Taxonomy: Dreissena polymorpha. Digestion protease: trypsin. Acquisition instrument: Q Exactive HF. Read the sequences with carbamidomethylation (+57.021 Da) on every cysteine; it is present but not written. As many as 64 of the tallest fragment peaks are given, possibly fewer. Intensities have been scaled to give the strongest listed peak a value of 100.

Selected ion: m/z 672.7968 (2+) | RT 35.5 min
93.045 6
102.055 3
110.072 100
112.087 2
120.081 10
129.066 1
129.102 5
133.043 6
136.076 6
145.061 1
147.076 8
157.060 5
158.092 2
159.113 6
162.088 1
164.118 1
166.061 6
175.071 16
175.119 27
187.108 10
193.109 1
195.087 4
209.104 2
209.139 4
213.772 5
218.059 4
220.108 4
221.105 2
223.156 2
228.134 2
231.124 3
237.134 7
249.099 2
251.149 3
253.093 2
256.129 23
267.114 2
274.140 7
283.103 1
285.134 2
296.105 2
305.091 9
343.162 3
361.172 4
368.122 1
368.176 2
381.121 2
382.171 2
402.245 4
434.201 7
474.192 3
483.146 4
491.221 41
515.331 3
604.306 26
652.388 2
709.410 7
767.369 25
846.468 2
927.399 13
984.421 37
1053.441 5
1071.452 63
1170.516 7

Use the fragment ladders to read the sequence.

With m/z 672.7968 and charge 2+, the precursor has a neutral mass of 1343.579 Da.

The y-ion series, read from the C-terminus, with a start of 19.018 (water plus a proton):
y1 175.119: +156.101 = R
y ion 434.201: +259.082 = a gap that fits C(+57.02) + V, or M + Q (order open)
y ion 491.221: +57.020 = G
y ion 604.306: +113.085 = L/I
y ion 767.369: +163.063 = Y
y ion 927.399: +160.030 = C(+57.02)
y ion 984.421: +57.022 = G
y ion 1071.452: +87.031 = S
y ion 1170.516: +99.064 = V
Last y ion to whole peptide (MH+): 174.07 = tentatively S + S

From a start of one proton (1.007), the b ions read from the N-terminal end:
b2 175.071: +174.064 = tentatively S + S
b3 274.140: +99.069 = V
b4 361.172: +87.032 = S

Reading, N- to C-terminus: (174.064 Da)VSGCYLG(259.082 Da)R (unresolved stretches are given as masses). L = Leu or Ile.

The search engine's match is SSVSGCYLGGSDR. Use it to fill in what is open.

Gap 174.064 -> SS (174.064)
Gap 259.082 -> GSD (259.080)
Total: 1343.578 Da calculated, 1343.579 Da from the precursor.

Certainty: almost certain, 99%
Matched peaks: 112.09 -> imm. R-NH3, 133.04 -> imm. C(cam), 136.08 -> imm. Y, 145.06 -> int SG, 147.08 -> a2, 157.06 -> b2-H2O, 158.09 -> y1-NH3, 159.11 -> int SV-CO, 175.07 -> b2, 175.12 -> y1, 187.11 -> int SV, 218.06 -> int GC, 228.13 -> int LGG, 256.13 -> b3-H2O, 274.14 -> b3, 305.09 -> int SGC, 343.16 -> b4-H2O, 361.17 -> b4, 381.12 -> int GCY, 434.20 -> y4, 474.19 -> y5-NH3, 491.22 -> y5, 604.31 -> y6, 767.37 -> y7, 927.40 -> y8, 984.42 -> y9, 1053.44 -> y10-H2O, 1071.45 -> y10, 1170.52 -> y11